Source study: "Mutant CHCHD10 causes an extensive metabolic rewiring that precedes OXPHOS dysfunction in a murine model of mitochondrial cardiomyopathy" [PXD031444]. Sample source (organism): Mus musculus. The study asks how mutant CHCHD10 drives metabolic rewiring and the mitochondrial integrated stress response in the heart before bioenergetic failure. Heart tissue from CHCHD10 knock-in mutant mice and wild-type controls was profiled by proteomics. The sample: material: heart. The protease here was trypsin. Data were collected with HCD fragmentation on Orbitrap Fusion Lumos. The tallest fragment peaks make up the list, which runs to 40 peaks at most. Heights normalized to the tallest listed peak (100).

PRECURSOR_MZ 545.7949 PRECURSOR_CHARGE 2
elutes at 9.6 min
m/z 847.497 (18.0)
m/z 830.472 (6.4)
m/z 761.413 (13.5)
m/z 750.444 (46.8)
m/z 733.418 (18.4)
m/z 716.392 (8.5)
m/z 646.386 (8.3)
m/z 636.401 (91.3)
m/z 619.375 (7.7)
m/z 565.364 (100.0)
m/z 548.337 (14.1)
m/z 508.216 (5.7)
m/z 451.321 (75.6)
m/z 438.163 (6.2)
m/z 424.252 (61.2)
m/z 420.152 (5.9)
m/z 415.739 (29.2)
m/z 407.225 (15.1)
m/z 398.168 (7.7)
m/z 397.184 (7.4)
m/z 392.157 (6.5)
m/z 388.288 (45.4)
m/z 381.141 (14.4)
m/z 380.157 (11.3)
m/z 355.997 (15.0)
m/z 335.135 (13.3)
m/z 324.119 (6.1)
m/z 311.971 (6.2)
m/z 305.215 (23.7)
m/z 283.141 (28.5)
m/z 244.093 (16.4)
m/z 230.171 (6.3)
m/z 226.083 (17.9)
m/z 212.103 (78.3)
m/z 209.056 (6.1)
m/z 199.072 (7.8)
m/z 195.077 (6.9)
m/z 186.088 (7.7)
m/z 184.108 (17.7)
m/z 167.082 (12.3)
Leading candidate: ENPNANK(+304.21)
Probability correct: 99%
Modified residues: a TMTpro tag on K7
Molecular formula: C39[13C]7H76N12[15N]2O16
Monoisotopic mass: 1089.5739 Da
Backbone bonds with an ion: 5 of 6
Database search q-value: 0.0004
Protein: Myosin-6 (Myh6, Q02566)
Position in protein: 208-214
Taxon: Mus musculus
Observed mass: 1089.575 Da
Interpreted peaks: int. NP-CO = 184.11; int. NA = 186.09; int. NP = 212.10; b2-H2O = 226.08; b2 = 244.09; int. PNA = 283.14; cleaved tag = 305.22; b3-NH3 = 324.12; int. NPNA = 397.18; y5-NH3²⁺ = 415.74; y5²⁺ = 424.25; b4-NH3 = 438.16; y1 = 451.32; b5-H2O = 508.22; y2-NH3 = 548.34; y2 = 565.36; y3-NH3 = 619.38; y3 = 636.40; y4-NH3 = 733.42; y4 = 750.44; y5-NH3 = 830.47; y5 = 847.50